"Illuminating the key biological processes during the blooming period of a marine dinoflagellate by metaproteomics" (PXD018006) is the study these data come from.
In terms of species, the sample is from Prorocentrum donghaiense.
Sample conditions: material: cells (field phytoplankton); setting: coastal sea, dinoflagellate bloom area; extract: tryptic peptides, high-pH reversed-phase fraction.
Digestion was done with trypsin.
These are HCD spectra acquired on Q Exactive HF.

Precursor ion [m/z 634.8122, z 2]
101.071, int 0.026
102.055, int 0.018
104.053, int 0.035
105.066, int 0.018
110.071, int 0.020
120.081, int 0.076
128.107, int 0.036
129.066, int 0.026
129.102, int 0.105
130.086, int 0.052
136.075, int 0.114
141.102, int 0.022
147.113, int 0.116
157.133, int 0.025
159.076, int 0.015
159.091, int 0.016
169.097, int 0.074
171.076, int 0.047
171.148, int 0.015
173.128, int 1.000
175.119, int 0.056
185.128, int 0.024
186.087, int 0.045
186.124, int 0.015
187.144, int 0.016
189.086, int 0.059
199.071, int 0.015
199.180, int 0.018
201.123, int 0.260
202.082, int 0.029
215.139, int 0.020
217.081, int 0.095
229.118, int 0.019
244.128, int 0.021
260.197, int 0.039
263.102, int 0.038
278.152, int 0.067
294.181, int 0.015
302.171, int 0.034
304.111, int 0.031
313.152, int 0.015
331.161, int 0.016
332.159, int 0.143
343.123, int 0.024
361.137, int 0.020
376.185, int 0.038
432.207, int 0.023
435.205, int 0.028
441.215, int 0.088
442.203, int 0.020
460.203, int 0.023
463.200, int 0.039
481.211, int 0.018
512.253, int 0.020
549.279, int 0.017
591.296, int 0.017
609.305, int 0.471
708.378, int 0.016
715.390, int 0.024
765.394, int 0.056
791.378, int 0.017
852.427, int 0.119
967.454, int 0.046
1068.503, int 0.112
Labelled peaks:
| m/z | ion |
|---|---|
| 173.13 | a2 |
| 609.31 | y5 |
| 201.12 | b2 |
| 332.16 | internal PAY |
| 852.43 | y8 |
| 147.11 | y1 |
| 136.08 | imm. Y |
| 1068.50 | y10 |
| 129.10 | y1-H2O |
| 217.08 | internal TD |
| 441.22 | y3 |
| 169.10 | internal PA |
| 278.15 | y2 |
| 189.09 | internal TD-CO |
| 765.39 | y7 |
| 130.09 | y1-NH3 |
| 967.45 | y9 |
| 463.20 | internal PAYM |
| 104.05 | imm. M |
| 302.17 | b3 |
| 304.11 | internal TDS |
| 141.10 | internal PA-CO |
| 244.13 | internal SGV |
| 215.14 | internal IT |
| 512.25 | y4 |
| 361.14 | internal TDSG |
| 591.30 | y11++ |
| 708.38 | y6 |
| 187.14 | internal IT-CO |
| 199.07 | internal TD-H2O |
Possible identities:
  SITDSGVPAYMK, firm
Formula: C55H89N13O19S | Precursor mass error: -1.6 ppm | Share of listed intensity explained: 78% | Bonds covered: 11 of 11 | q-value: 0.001 | Neutral mass: 1267.610 Da